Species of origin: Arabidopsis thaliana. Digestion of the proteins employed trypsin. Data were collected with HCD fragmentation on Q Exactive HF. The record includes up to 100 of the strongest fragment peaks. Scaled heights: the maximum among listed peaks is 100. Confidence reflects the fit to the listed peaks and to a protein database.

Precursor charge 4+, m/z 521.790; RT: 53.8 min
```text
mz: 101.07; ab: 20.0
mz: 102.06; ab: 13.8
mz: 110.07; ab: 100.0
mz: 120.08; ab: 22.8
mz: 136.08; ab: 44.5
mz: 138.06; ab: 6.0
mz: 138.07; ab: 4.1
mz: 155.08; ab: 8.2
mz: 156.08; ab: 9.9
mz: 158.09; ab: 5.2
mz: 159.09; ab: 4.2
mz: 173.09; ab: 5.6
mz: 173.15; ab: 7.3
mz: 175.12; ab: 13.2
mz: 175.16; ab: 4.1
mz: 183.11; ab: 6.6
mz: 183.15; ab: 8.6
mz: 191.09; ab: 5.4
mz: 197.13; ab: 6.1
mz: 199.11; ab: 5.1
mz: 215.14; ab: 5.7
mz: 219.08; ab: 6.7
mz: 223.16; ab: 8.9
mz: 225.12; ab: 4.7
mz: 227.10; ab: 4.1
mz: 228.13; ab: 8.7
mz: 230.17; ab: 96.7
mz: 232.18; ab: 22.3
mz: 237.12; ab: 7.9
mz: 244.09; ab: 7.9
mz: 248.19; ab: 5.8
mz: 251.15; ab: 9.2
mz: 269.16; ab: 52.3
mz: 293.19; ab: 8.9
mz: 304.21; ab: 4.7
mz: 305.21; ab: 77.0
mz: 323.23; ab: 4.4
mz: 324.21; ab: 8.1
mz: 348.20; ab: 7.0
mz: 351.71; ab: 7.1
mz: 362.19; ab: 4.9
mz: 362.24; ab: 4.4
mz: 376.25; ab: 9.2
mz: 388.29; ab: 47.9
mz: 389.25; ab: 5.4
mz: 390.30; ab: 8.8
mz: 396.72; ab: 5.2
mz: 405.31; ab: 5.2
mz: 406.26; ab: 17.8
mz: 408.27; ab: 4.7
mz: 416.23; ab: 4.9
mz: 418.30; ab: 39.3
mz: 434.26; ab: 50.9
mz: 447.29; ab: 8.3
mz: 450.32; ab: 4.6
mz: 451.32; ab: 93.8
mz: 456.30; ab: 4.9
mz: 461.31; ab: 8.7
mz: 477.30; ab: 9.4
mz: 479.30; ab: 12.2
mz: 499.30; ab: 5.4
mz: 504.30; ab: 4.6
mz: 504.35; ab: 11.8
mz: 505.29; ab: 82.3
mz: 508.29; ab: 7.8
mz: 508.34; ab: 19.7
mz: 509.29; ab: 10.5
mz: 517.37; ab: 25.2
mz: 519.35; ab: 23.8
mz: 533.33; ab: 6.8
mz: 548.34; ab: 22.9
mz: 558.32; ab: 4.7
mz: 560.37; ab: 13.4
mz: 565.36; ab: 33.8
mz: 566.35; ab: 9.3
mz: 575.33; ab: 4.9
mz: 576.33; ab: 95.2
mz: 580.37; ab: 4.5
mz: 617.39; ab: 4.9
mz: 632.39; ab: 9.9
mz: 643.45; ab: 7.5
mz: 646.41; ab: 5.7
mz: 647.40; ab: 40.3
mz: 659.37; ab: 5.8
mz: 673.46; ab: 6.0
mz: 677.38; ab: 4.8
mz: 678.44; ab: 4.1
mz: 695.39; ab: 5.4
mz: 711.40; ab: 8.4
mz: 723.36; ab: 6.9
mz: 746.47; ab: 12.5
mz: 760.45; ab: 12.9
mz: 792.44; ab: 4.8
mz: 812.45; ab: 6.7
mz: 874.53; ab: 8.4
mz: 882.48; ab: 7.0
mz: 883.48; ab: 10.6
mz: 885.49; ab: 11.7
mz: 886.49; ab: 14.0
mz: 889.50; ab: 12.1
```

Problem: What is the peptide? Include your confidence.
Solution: [TMTpro]-EAAM[Oxidation]ATYDK[TMTpro]PIHI
Probability: 0.99
Competing matches: none close

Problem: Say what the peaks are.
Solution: imm(E) = 102.06, imm(H) = 110.07, imm(Y) = 136.08, y2-H2O = 251.15, y2 = 269.16, cleaved tag = 305.21, int. PIH = 348.20, a1 = 406.26, b1 = 434.26, y5++ = 456.30, a2 = 477.30, y4 = 479.30, b2 = 505.29, a3 = 548.34, b3-H2O = 558.32, b3 = 576.33, int. K[TMTpro]PI = 643.45, b4-CH4SO = 659.37, int. YDK[TMTpro] = 711.40, b4 = 723.36, int. TYDK[TMTpro] = 812.45

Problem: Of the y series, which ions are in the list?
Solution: y2, y4 and y5.

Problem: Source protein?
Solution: Dihydrolipoyl dehydrogenase 1, mitochondrial (LPD1, Q9M5K3), residues 495 to 507; the same sequence is also encoded elsewhere (other genes: 2).

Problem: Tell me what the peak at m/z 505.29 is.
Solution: The peak at m/z 505.29 is assigned to b2, which represents the first 2 residues (EA), charge 1+.

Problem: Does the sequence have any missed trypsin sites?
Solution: Missed cleavages: none.